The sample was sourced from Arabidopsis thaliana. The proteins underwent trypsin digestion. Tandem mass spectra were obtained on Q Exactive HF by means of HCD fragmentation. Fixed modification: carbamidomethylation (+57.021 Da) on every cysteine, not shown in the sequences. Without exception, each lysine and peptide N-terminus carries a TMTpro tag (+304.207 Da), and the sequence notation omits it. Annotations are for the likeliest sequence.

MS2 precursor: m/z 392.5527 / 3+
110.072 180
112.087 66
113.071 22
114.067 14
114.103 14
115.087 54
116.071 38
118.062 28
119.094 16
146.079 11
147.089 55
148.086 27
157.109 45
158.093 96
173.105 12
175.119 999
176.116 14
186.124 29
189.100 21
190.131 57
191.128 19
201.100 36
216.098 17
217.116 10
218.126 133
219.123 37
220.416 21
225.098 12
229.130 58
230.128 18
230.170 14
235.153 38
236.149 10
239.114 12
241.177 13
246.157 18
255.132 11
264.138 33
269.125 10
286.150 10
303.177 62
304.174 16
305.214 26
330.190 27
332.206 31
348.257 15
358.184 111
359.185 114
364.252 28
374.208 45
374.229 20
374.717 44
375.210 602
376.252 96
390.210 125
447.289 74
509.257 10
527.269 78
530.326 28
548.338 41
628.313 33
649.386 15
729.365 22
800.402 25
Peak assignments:
110.07: imm. H
112.09: imm. R-NH3
157.11: y(1)-H2O
158.09: y(1)-NH3
175.12: y(1)
216.10: SQ internal
225.10: HS internal
239.11: TH internal
255.13: y(4)-H2O(2+)
264.14: y(4)(2+)
286.15: y(2)-NH3
303.18: y(2)
305.21: tag ion
348.26: a(1)
376.25: b(1)
390.21: y(3)
447.29: b(2)
509.26: y(4)-H2O
527.27: y(4)
530.33: b(3)-H2O
548.34: b(3)
628.31: y(5)
649.39: b(4)
729.37: y(6)
800.40: y(7)
Candidate: AATTHSQR
Confidence: high
Also possible: none found
Calculated mass: 1174.6379 Da | Precursor mass error: -1.4 ppm | Share of listed intensity explained: 53% | Bond coverage: 7 of 7 | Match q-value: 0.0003 | Precursor neutral mass: 1174.636 Da | Order not fixed by the main ion series: none